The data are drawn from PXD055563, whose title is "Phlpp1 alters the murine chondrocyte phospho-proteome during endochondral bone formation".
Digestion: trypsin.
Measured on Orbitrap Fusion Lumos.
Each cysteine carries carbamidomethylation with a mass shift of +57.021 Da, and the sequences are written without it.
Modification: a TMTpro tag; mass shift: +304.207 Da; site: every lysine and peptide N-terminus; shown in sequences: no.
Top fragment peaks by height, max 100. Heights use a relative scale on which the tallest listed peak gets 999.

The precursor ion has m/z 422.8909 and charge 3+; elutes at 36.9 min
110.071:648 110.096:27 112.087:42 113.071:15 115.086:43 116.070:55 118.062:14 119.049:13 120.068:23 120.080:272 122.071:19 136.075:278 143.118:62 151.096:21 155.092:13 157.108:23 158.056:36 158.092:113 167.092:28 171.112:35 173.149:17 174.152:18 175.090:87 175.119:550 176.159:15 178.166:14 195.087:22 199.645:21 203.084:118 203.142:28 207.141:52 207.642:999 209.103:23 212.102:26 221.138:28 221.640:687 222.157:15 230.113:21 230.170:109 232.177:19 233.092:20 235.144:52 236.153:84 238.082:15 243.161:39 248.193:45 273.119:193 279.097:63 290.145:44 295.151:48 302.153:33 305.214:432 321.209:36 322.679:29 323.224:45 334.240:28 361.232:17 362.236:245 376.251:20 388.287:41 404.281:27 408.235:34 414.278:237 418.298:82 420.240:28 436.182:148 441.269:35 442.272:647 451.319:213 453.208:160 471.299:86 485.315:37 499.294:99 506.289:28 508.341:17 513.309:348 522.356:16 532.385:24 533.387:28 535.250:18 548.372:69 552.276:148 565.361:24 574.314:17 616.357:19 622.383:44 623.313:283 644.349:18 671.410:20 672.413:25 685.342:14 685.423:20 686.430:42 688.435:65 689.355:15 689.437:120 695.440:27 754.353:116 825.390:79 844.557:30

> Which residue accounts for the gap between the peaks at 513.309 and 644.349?
The spacing comes out at 131.040. That corresponds to methionine (M), residue mass 131.040.

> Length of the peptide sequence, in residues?
Number of residues: 8.

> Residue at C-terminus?
Arginine (R)

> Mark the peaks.
175.119 is y1; 290.145 is y2; 453.208 is y3; 552.276 is y4; 623.313 is y5; 754.353 is y6; 825.390 is y7; 442.272 is b1; 221.640 is b1^2; 513.309 is b2; 644.349 is b3; 322.679 is b3^2; 157.108 is y1-18; 158.092 is y1-17; 273.119 is y2-17; 436.182 is y3-17; 535.250 is y4-17; 414.278 is a1; 485.315 is a2; 616.357 is a3; 143.118 is internal-AV-28; 171.112 is internal-AV; 175.090 is internal-AM-28; 203.084 is internal-AM; 279.097 is internal-YD; 302.153 is internal-MAV; 110.071 is immonium H; 112.087 is immonium R-17; 136.075 is immonium Y; 305.214 is cleaved tag

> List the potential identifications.
HAMAVYDR
P(correct): 99%